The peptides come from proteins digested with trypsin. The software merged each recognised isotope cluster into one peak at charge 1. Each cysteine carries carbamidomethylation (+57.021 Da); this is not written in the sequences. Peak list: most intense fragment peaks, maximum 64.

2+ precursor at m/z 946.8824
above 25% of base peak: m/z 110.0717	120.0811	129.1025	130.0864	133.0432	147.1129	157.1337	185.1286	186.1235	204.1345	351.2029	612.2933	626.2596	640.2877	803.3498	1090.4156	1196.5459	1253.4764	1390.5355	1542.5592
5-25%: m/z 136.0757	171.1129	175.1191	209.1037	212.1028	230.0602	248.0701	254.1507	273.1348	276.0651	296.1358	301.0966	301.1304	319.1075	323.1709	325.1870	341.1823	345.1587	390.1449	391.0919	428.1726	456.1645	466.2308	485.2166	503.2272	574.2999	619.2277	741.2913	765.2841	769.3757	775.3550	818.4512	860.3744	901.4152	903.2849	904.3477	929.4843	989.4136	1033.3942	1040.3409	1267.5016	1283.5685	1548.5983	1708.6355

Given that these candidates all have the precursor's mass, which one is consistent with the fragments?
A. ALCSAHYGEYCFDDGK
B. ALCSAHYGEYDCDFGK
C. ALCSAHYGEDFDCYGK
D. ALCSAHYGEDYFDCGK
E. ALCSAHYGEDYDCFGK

B. Matched ions (b and y): 17 for A, 22 for B, 17 for C, 18 for D and 20 for E.

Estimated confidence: 99%
Assigned peaks:
mz,ion
147.1129,y1
204.1345,y2
351.2029,y3
466.2308,y4
626.2596,y5
741.2913,y6
904.3477,y7
1033.3942,y8
1090.4156,y9
1253.4764,y10
1390.5355,y11
1548.5983,y13
1708.6355,y14
185.1286,b2
345.1587,b3
503.2272,b5
640.2877,b6
803.3498,b7
860.3744,b8
989.4136,b9
1267.5016,b11
1542.5592,b13
129.1025,y1-H2O
130.0864,y1-NH3
186.1235,y2-H2O
485.2166,b5-H2O
157.1337,a2
612.2933,a6
775.3550,a7
209.1037,int AH
230.0602,int CS-H2O
248.0701,int CS
273.1348,int HY-CO
276.0651,int DC
296.1358,int SAH
301.0966,int CSA-H2O
301.1304,int HY
319.1075,int CSA
391.0919,int DCD
456.1645,int CSAH
110.0717,immonium H
120.0811,immonium F
133.0432,immonium C(cam)
136.0757,immonium Y